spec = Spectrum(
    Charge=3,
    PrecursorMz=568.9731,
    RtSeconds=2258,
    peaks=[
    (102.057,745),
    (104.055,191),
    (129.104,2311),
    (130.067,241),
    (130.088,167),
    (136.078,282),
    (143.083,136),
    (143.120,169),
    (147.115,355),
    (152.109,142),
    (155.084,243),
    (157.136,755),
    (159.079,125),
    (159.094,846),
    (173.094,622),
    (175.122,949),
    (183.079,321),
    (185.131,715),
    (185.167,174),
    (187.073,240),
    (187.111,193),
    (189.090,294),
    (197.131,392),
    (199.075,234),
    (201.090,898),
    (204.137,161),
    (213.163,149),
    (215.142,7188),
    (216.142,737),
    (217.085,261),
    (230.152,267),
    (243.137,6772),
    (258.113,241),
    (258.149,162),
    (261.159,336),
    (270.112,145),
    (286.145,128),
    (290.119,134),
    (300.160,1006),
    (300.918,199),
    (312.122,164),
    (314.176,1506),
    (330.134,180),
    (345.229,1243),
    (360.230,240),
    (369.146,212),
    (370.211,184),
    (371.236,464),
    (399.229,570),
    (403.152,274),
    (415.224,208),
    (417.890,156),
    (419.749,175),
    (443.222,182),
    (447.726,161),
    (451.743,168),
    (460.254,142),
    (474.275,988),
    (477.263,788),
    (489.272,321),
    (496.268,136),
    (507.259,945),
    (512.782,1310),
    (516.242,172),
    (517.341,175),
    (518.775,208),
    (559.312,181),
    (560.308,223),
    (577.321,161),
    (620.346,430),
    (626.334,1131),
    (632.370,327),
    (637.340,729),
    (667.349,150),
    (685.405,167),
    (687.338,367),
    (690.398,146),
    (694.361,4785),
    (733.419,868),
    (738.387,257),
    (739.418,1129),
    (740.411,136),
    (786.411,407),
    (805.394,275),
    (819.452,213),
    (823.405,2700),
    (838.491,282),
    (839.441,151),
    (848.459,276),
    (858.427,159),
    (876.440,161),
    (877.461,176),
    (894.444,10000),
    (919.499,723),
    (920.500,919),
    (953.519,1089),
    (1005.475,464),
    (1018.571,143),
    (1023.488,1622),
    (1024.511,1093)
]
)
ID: TKAAEGEVWTDLKEK [good, 90%]
Molecular formula: C75H121N19O26
Bonds covered: 8 of 14
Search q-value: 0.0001
Protein: 30S ribosomal protein S1 (rpfA, A0A1D2LUN4)
Protein positions: 84-98
Protein's organism: Brochothrix thermosphacta
Observed mass: 1703.897 Da
Labelled peaks:
y1-H2O 129.104
y6 733.419
W immonium 159.094
E immonium 102.057
y7 919.499
b8 786.411
b7 687.338
y1 147.115
y5 632.370
b2 230.152
y13 2+ 738.387
y4 517.341
y7-NH3 2+ 451.743
y1-NH3 130.088
y2-H2O 258.149
y11 2+ 667.349
y8 1018.571
y7 2+ 460.254
Likely also present: LEAEGYEGIR, charge 2, m/z 568.79; its peaks: y1 175.122, b2 243.137, b3 314.176, y3 345.229, b4 443.222, y4 474.275, y5 637.340, y6 694.361, y7 823.405, y8 894.444, y9 1023.488

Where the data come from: Recorded for this sample: material: bacterial cells; medium: meat simulation medium; time: exponential growth phase. Enzymatic digestion was performed using trypsin. The instrument in this experiment was Q Exactive HF-X; ions were fragmented by HCD.